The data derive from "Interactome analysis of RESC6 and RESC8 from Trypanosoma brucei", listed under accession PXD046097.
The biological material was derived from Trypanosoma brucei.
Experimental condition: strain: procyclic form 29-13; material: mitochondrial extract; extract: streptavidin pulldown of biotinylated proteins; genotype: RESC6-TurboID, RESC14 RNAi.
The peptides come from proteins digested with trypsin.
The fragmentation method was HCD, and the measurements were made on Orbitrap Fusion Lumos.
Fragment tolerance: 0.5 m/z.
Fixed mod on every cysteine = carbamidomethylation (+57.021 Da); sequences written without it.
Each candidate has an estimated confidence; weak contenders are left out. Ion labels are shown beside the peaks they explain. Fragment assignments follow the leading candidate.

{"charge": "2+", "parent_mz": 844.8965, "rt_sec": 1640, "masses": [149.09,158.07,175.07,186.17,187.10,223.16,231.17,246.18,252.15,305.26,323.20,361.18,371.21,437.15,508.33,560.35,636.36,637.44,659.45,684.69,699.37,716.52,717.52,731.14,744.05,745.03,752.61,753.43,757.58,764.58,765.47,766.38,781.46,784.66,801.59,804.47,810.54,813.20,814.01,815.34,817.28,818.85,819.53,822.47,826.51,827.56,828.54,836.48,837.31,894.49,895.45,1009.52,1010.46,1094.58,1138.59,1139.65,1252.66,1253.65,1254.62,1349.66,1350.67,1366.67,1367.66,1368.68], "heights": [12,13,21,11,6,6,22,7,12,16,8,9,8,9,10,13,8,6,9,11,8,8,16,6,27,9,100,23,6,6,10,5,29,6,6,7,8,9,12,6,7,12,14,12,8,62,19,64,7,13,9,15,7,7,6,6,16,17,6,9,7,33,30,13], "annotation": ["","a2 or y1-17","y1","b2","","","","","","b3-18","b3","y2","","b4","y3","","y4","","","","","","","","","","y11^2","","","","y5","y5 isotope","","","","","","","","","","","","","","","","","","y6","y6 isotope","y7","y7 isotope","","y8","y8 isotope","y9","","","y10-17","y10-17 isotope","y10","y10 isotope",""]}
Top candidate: GKHNNEDEEKFWR, probability 0.99
Mods: none
Matched intensity: 40%
Bonds covered: 11 of 12
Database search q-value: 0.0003
Protein: Retrotransposon hotspot (RHS) protein 1 (Tb927.5.295b, B2ZWB7)
Location: 778-790
Species: Trypanosoma brucei
Precursor neutral mass: 1687.778 Da